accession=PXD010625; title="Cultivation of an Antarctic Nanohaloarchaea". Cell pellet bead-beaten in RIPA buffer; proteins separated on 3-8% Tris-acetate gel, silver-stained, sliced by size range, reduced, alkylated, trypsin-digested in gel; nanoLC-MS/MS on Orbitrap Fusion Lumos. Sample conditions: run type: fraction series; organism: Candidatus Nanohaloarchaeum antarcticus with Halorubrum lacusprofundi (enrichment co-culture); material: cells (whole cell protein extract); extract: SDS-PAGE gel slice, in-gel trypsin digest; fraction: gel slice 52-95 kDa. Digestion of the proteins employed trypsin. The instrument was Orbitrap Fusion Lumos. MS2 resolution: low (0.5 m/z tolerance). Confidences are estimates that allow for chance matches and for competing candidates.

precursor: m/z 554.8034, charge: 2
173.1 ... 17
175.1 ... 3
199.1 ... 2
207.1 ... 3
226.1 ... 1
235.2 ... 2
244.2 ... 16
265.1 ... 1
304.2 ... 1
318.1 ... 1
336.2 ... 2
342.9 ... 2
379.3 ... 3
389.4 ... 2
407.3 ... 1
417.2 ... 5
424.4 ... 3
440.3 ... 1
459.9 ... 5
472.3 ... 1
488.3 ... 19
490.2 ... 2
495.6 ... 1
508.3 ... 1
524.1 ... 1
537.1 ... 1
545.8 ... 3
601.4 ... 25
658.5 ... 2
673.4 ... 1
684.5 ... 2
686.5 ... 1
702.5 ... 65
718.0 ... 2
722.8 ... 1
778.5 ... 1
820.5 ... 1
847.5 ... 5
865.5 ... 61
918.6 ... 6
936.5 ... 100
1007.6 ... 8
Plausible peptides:
- TAAYTLALER (0.99)
PTMs: none
Monoisotopic mass: 1107.5924 Da
Mass error: -0.2 ppm
Share of listed intensity explained: 90%
Cleavages seen: 8 of 9
Assignments: y8 936.5, y6 702.5, y7 865.5, y5 601.4, y4 488.3, b2 173.1, b3 244.2, y9 1007.6, y8-H2O 918.6, y3 417.2, y8-H2O^2+ 459.9, y7-H2O 847.5, y7-H2O^2+ 424.4, a4 379.3, parent-H2O^2+ 545.8, y1 175.1